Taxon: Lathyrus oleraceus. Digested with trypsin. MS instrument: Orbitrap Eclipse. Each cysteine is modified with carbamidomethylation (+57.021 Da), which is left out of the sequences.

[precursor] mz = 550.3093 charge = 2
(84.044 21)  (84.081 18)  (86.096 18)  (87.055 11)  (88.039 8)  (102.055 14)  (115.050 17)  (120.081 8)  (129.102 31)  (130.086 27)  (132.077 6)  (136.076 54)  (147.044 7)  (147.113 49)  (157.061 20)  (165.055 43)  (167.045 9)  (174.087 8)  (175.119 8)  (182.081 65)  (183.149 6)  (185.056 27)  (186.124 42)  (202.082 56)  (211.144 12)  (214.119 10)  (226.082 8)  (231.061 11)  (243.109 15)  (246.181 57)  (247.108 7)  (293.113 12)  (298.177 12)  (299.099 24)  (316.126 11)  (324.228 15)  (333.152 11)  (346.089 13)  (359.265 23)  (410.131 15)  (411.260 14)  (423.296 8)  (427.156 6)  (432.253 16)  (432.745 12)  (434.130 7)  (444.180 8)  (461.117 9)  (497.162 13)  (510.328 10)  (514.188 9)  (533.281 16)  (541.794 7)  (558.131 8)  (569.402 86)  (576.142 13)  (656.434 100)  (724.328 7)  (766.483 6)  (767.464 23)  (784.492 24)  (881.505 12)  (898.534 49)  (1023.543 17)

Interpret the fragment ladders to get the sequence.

Neutral mass 1098.604 Da (precursor m/z 550.3093, 2+).

From a start of water plus a proton (19.018), the y ions read from the C-terminal end:
y1 147.113: +128.095 = K
y2 246.181: +99.068 = V
y3 359.265: +113.084 = L/I
y5 569.402: +210.137 = possibly L/I + P (order not shown)
y6 656.434: +87.032 = S
y7 784.492: +128.058 = Q
y8 898.534: +114.042 = N
The gap from the last y ion to the whole peptide (MH+) is 201.08, which corresponds to possibly N + S (order not shown)

For the b series, read from the N-terminus and start from a proton (1.007):
b2 202.082: +201.075 = possibly N + S (order not shown)
b3 316.126: +114.044 = N
b4 444.180: +128.054 = Q

Together the steps give (201.075 Da)NQS(210.137 Da)LVK, with each open stretch written as its mass. I and L are not distinguished.

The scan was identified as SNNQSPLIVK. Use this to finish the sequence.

SN accounts for the 201.075 gap (calc. 201.075).
PL accounts for the 210.137 gap (calc. 210.137).
The peptide's calculated mass is 1098.603 Da.

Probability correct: 99%
Ion assignments: imm Q-NH3 (84.044); imm K-NH3 (84.081); imm L/I (86.096); imm N (87.055); y1-H2O (129.102); y1-NH3 (130.086); y1 (147.113); a2 (174.087); PL-CO internal (183.149); b2-NH3 (185.056); b2 (202.082); PL internal (211.144); NQ internal (243.109); y2 (246.181); SPL internal (298.177); b3-NH3 (299.099); b3 (316.126); PLI internal (324.228); y3 (359.265); SPLI internal (411.260); PLIV internal (423.296); b4-NH3 (427.156); b4 (444.180); b5-NH3 (514.188); p-NH3++ (541.794); y5 (569.402); y6 (656.434); b7-NH3 (724.328); y7-H2O (766.483); y7-NH3 (767.464); y7 (784.492); y8-NH3 (881.505); y8 (898.534)